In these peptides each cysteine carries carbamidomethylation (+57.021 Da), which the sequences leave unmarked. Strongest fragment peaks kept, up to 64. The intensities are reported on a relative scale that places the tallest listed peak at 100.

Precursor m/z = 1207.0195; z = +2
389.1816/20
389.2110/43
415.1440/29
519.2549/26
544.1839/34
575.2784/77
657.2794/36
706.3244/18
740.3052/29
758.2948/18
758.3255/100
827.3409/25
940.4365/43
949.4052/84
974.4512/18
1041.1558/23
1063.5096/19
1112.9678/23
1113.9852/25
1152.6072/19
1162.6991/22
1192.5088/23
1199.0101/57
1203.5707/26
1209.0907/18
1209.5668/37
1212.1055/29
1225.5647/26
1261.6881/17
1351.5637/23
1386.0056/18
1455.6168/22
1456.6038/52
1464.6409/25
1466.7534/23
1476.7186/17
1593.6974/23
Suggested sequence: (ac)-NEEELTSLDDYIENMGENQK [very likely, 90%]
Modified residues: acetylation on the N-terminus
Mass error: -1.3 ppm
Bond coverage: 12 of 19
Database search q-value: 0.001
Neutral mass: 2412.024 Da
Residues the ladder does not order: N1-E3, S7-L8, G16-E17, N18-K20
Marked peaks: b6 = 758.3255, y8 = 949.4052, y5 = 575.2784, b8-H2O = 940.4365, y3 = 389.2110, b5 = 657.2794, b4 = 544.1839, b3 = 415.1440, b6-H2O = 740.3052, y10 = 1225.5647, b12 = 1464.6409, b7-H2O = 827.3409, b13 = 1593.6974, b11 = 1351.5637, y12 = 1455.6168, y6 = 706.3244

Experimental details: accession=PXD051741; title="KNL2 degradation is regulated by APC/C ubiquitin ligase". The sample is from Arabidopsis thaliana. The digesting enzyme was trypsin. For these measurements the instrument was maXis.